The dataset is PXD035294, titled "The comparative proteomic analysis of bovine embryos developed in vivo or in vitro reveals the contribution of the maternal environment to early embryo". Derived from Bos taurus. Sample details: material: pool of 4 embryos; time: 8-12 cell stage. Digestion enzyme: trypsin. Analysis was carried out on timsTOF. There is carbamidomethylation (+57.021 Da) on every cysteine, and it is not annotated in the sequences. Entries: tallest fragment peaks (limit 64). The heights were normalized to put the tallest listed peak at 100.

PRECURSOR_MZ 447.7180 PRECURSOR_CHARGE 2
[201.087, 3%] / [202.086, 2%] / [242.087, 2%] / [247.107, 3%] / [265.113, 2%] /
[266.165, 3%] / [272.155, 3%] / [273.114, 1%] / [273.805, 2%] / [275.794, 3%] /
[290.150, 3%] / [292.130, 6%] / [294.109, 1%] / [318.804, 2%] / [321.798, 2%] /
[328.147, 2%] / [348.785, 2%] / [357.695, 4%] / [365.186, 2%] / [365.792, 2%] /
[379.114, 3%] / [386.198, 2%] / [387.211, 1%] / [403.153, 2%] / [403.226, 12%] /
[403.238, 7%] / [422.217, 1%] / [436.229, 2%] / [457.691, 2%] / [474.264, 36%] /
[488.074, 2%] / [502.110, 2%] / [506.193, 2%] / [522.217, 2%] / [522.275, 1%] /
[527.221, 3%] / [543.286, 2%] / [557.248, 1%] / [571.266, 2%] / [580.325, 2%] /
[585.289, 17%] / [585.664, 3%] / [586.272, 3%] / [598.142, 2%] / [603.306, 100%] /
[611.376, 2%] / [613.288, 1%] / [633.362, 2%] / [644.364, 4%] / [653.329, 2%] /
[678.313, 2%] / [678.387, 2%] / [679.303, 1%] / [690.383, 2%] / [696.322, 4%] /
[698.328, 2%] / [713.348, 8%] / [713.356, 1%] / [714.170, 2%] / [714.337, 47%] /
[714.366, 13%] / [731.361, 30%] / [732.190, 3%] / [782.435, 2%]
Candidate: YQEALDR
ID confidence: 99%
Modifications: none | Precursor error: -3.2 ppm | Bond coverage: 5 of 6 | From protein: Transducin-like enhancer protein 6 (TLE6, A0AAA9ST08) | Position in protein: 13-19 | Observed mass: 893.421 Da | Peptide ends: one end was not made by the enzyme | Order taken from the database: D6-R7
Peak annotations: 201.087 -> EA internal, 273.114 -> y(2)-NH3, 290.150 -> y(2), 292.130 -> b(2), 386.198 -> y(3)-NH3, 403.153 -> b(3)-H2O, 403.226 -> y(3), 474.264 -> y(4), 585.289 -> y(5)-H2O, 586.272 -> y(5)-NH3, 603.306 -> y(5), 713.356 -> y(6)-H2O, 714.337 -> y(6)-NH3, 731.361 -> y(6)